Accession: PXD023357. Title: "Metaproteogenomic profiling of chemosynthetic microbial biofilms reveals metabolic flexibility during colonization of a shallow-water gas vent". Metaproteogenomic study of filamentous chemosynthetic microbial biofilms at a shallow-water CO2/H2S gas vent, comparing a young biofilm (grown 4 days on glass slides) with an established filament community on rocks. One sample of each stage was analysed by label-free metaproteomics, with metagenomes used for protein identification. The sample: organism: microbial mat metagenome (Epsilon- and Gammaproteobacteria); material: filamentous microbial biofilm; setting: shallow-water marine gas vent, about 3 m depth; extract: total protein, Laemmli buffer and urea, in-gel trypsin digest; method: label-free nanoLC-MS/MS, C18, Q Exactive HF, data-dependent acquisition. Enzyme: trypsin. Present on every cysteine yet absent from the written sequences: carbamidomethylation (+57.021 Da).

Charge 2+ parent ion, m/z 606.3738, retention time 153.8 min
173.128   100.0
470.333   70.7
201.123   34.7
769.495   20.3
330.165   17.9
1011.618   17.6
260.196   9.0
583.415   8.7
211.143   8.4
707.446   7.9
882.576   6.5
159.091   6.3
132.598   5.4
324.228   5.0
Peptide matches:
- SIELWLPLLK, 99%
Modifications: none | Formula: C60H98N12O14 | Calculated mass: 1210.7325 Da | Mass error: +0.4 ppm | Intensity explained: 96% | Bond coverage: 6 of 9 | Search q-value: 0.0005 | Neutral mass: 1210.733 Da | Order not fixed by the main ion series: S1-I2, P7-L8, L9-K10
Ions assigned: [(260.196, "y2"), (470.333, "y4"), (583.415, "y5"), (769.495, "y6"), (882.576, "y7"), (1011.618, "y8"), (201.123, "b2"), (330.165, "b3"), (173.128, "a2"), (211.143, "int LP"), (324.228, "int LPL"), (159.091, "imm. W")]